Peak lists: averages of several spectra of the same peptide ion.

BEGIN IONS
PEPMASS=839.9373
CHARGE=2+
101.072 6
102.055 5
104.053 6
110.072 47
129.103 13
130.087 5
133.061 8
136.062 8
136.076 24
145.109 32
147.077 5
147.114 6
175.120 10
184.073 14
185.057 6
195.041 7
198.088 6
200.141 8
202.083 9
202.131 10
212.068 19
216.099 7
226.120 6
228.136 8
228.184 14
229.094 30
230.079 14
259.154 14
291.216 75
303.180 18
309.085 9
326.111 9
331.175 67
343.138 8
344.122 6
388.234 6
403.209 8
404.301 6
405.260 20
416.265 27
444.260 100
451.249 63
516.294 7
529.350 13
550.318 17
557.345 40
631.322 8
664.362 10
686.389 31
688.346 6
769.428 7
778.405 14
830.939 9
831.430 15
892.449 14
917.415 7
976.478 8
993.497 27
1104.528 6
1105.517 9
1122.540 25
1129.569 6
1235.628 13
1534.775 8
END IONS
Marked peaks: 102.055 [imm(E)], 145.109 [whole tag], 198.088 [internal TN-H2O], 202.131 [b1], 216.099 [internal TN], 229.094 [internal NN], 291.216 [y1], 303.180 [a2], 331.175 [b2], 343.138 [internal NNN], 416.265 [a3], 444.260 [b3], 451.249 [y2], 529.350 [a4], 550.318 [y3], 557.345 [b4], 664.362 [y4], 686.389 [b5], 769.428 [b6-H2O], 778.405 [y5], 830.939 [precursor-H2O²⁺], 831.430 [precursor-NH3²⁺], 892.449 [y6], 976.478 [y7-NH3], 993.497 [y7], 1104.528 [y8-H2O], 1105.517 [y8-NH3], 1122.540 [y8], 1129.569 [b9], 1235.628 [y9]
Top hit: (+144.10)-GELLETNNNVC(+57.02)K(+144.10)
Est. probability: 99%
PTMs: an iTRAQ 4-plex tag on the N-terminus, carbamidomethylation on C11 and an iTRAQ 4-plex tag on K12; Theoretical neutral mass: 1677.8600 Da; Explained intensity: 66%; Bonds covered: 11 of 11; Order taken from the database: none

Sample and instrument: Origin (species): Plasmodium falciparum. Acquired with HCD fragmentation.